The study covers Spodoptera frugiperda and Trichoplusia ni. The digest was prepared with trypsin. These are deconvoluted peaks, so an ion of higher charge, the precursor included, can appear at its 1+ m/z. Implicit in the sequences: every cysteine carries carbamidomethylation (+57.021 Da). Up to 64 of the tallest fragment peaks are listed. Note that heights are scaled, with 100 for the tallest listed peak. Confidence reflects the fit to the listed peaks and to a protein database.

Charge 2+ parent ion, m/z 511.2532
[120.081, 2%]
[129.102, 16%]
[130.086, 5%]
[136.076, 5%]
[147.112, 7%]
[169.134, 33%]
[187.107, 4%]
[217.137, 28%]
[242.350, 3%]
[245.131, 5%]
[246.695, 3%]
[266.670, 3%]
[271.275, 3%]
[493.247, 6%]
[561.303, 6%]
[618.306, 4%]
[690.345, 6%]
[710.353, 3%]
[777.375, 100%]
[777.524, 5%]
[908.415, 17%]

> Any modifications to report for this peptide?
Nope.

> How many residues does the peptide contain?
Number of residues: 9.

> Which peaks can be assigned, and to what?
777.375: y7+
217.137: a2+
908.415: y8+
561.303: y5+
690.345: y6+
245.131: b2+
187.107: int. SV

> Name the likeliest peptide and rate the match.
LMSESVEAR (0.98)

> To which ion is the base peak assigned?
The peak at m/z 777.375 is assigned to y7+, which represents the last 7 residues (SESVEAR), charge 1+.

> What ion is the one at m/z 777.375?
m/z 777.375 represents y7+, namely the last 7 residues (SESVEAR), charge 1+.

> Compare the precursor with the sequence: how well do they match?
Referenced to the computed m/z of 511.2528, the error is +0.8 ppm.